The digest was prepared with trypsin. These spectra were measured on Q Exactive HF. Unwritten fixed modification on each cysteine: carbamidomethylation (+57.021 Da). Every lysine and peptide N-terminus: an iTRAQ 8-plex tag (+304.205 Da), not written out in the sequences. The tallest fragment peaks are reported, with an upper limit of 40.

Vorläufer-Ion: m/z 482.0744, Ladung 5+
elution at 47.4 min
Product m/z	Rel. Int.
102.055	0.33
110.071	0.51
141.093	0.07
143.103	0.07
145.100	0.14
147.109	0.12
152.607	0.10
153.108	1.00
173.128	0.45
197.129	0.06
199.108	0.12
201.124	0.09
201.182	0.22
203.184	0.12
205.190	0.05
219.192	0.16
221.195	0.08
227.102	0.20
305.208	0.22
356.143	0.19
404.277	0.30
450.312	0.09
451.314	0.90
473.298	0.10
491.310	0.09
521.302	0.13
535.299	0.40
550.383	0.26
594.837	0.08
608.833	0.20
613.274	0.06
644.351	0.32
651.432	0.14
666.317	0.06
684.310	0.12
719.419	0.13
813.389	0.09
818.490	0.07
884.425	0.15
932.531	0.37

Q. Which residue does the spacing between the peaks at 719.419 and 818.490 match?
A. The step is 99.071; valine (V) has residue mass 99.068 and matches it.

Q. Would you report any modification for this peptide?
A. Modifications to report: none.

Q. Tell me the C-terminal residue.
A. Lysine, written K.

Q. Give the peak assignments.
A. 102.055 imm. E | 110.071 imm. H | 173.128 internal SL-CO | 199.108 internal PE-CO | 201.124 internal SL | 227.102 internal PE | 356.143 internal PEE | 404.277 b1 | 451.314 y1 | 473.298 b2-H2O | 491.310 b2 | 535.299 b7++ | 550.383 y2 | 608.833 b8++ | 644.351 b9++ | 651.432 y3 | 719.419 b4 | 818.490 b5 | 932.531 b6

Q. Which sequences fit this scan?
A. VSLDVNHFAPEELTVK, high, 99%

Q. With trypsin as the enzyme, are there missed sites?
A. No missed cleavages.